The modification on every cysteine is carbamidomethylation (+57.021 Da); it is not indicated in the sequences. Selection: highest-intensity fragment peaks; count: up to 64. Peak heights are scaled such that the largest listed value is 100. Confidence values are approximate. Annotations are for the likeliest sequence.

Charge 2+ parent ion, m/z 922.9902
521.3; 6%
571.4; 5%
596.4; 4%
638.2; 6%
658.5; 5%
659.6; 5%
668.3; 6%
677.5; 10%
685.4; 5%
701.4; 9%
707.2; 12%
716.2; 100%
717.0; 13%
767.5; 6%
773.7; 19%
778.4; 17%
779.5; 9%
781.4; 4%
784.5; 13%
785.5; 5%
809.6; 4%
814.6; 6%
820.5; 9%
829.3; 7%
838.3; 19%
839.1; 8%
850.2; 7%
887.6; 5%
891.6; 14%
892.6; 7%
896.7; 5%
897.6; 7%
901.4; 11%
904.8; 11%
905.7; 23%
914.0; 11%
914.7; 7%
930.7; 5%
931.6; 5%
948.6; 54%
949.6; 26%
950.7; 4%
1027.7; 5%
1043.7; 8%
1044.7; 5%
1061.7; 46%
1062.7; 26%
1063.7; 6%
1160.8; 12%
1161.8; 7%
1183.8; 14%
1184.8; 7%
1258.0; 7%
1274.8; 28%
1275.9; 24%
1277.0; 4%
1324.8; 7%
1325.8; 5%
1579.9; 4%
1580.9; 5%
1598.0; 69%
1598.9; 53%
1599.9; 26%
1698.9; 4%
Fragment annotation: 521.3 (y5), 571.4 (b6), 668.3 (b7-NH3), 677.5 (y6), 685.4 (b7), 707.2 (y14-H2O(2+)), 716.2 (y14(2+)), 767.5 (b8-NH3), 773.7 (y15(2+)), 778.4 (y7), 779.5 (y7 iso1), 784.5 (b8), 785.5 (b8 iso1), 838.3 (y16(2+)), 887.6 (y17(2+)), 891.6 (y8), 892.6 (y8 iso1), 897.6 (b9), 914.0 (p-H2O(2+)), 930.7 (y9-H2O), 948.6 (y9), 949.6 (y9 iso1), 1043.7 (y10-H2O), 1061.7 (y10), 1062.7 (y10 iso1), 1160.8 (y11), 1161.8 (y11 iso1), 1274.8 (y12), 1275.9 (y12 iso1), 1324.8 (b13), 1325.8 (b13 iso1), 1579.9 (b16-H2O), 1580.9 (b16-NH3), 1598.0 (b16), 1598.9 (b16 iso1), 1698.9 (b17)
Putative peptide: AVEDGVNVIGLTRGTDTK - secure, 99%
Molecular formula: C77H133N23O29 | Mass error: +1.0 ppm | Explained intensity: 74% | Backbone bonds with an ion: 14 of 17 | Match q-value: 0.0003 | Organism: Bacillus subtilis | Residues whose order the peaks leave open: G5-V6, G14-D16

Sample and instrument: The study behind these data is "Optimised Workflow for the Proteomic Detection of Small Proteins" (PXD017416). Organism of origin: Bacillus subtilis subsp. subtilis str. 168. Experimental condition: strain: 168 trp+; material: cells (intracellular proteins); extract: Lys-C digest; method: LTQ Orbitrap Elite, CID. Precursor fragmentation: CID. The fragment scans are low resolution (about ±0.5 m/z).